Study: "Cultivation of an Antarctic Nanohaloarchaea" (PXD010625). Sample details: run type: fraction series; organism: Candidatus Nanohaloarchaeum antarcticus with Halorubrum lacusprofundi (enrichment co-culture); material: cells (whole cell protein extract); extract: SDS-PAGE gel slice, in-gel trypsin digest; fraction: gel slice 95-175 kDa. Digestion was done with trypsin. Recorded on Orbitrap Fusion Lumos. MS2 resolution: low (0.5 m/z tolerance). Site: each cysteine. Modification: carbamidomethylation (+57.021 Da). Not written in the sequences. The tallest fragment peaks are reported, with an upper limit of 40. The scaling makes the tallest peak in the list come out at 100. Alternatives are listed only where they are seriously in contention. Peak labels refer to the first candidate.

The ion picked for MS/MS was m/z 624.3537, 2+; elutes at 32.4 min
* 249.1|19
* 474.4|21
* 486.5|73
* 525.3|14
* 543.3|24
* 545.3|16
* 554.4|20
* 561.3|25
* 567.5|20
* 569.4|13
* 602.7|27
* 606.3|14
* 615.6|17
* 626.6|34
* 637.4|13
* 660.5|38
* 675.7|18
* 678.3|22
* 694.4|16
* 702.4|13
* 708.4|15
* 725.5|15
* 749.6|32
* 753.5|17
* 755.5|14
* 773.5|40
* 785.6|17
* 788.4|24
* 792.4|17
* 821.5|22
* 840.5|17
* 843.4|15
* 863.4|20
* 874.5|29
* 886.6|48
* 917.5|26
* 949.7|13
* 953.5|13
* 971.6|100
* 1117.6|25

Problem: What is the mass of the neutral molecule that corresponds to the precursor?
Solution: The m/z less the proton mass (1.00728), all multiplied by 2, is 1246.693 Da.

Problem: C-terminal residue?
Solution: Arginine, written R.

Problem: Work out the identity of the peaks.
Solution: {"a2": 249.1, "y9²⁺": 486.5, "y5-H2O": 543.3, "y5": 561.3, "precursor-H2O²⁺": 615.6, "y6": 660.5, "y7-H2O": 755.5, "y7": 773.5, "y8": 874.5, "y9-H2O": 953.5, "y9": 971.6, "y10-NH3": 1117.6}

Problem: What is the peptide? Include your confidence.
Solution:
  IYPTLVVEGTR (very high)

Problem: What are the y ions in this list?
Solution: y5, y6, y7, y8 and y9.

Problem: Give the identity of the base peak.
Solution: m/z 971.6 is identified as y9, representing the last 9 residues (PTLVVEGTR), charge 1+.